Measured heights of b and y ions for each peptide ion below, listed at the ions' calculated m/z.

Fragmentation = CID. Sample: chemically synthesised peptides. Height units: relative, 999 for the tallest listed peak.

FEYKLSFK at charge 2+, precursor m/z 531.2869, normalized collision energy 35
277.118 310 "b2" | 294.181 30 "y2" | 381.213 100 "y3" | 393.231 180 "y6^2" | 440.182 40 "b3" | 457.753 50 "y7^2"
494.297 170 "y4" | 568.277 20 "b4" | 622.392 160 "y5" | 681.361 50 "b5" | 768.393 80 "b6" | 785.456 999 "y6"
914.498 70 "y7" | 915.461 100 "b7"

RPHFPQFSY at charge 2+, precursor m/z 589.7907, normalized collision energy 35
254.161 819 "b2" | 269.113 80 "y2" | 269.648 10 "b4^2" | 382.204 80 "b6^2" | 391.220 60 "b3" | 416.182 30 "y3"
455.738 599 "b7^2" | 511.740 40 "y8^2" | 538.288 370 "b4" | 544.240 30 "y4" | 641.293 340 "y5" | 763.400 150 "b6"
788.361 100 "y6" | 910.468 250 "b7" | 925.420 999 "y7"

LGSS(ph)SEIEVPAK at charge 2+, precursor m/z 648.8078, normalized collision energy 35
218.150 40 "y2" | 258.145 30 "b3" | 315.203 999 "y3" | 328.703 20 "y6^2" | 393.224 10 "y7^2" | 414.271 549 "y4"
425.143 20 "b4" | 436.740 20 "y8^2" | 512.175 30 "b5" | 520.239 40 "y9^2" | 543.314 789 "y5" | 563.755 10 "y10^2"
592.266 110 "y11^2" | 656.398 470 "y6" | 754.302 40 "b7" | 785.440 410 "y7" | 872.472 150 "y8" | 883.344 120 "b8"
982.413 280 "b9" | 1079.466 20 "b10" | 1126.503 30 "y10" | 1150.503 30 "b11" | 1183.524 30 "y11"